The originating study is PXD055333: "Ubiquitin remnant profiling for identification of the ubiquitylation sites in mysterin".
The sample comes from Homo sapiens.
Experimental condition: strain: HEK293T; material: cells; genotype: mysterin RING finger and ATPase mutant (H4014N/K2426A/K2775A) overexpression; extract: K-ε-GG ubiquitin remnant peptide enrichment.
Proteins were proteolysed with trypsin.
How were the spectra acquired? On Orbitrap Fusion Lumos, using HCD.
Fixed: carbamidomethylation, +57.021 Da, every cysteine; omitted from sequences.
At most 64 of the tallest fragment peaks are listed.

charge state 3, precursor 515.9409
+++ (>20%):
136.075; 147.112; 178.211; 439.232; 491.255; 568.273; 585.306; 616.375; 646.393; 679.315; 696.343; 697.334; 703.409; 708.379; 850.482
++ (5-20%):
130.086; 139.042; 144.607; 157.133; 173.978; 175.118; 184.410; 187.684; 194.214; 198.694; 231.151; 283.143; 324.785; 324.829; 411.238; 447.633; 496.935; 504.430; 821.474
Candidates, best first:
1. KFYEQFSK[GG]NIK (confidence 0.98)
Chemical formula: C72H108N18O20; Calculated monoisotopic mass: 1544.7987 Da; Share of listed intensity explained: 44%; Cleavages seen: 6 of 10; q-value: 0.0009; Protein: Heat shock protein HSP 90-alpha (HSP90AA1, P07900); Location: 436-446; Organism: Homo sapiens; Order taken from the database: K1-Y3, K8-I10
Peak annotations:
147.112,y1
616.375,y4
703.409,y5
850.482,y6
439.232,b3
568.273,b4
696.343,b5
130.086,y1-NH3
679.315,b5-NH3
411.238,a3
136.075,immonium Y